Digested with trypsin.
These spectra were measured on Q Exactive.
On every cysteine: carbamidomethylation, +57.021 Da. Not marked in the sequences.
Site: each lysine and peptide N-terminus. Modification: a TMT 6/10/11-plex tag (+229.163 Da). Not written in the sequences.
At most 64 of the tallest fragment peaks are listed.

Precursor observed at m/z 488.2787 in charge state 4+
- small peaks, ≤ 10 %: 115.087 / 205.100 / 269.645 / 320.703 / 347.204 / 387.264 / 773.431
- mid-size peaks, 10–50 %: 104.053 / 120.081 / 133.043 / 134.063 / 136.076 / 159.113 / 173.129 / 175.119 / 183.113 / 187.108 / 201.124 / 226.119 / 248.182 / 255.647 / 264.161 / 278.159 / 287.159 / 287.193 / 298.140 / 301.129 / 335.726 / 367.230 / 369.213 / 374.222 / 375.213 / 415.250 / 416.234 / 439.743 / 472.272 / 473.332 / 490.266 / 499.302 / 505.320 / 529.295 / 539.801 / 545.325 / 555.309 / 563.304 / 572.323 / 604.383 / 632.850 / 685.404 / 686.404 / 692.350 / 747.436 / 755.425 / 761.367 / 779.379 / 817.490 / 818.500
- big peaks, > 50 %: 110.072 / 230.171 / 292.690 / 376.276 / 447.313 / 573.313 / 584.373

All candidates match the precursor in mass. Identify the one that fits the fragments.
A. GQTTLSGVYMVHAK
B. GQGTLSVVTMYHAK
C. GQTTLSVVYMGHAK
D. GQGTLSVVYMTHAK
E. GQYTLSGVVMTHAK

Choice B, GQGTLSVVTMYHAK.

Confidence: confident
Peaks accounted for:
- 447.313: y2
- 230.171: cleaved tag
- 376.276: y1
- 110.072: immonium H
- 292.690: y3++
- 584.373: y3
- 159.113: internal-SV-CO
- 472.272: b3
- 555.309: y13+++
- 490.266: y6++
- 415.250: b2
- 187.108: internal-SV
- 539.801: y7++
- 747.436: y4
- 136.076: immonium Y
- 755.425: b6-H2O
- 287.193: b1
- 374.222: y4++
- 201.124: internal-LS
- 183.113: internal-LS-H2O
- 686.404: b5
- 301.129: internal-YH
- 104.053: immonium M
- 632.850: y9++
- 439.743: y5++
- 173.129: internal-LS-CO
- 773.431: b6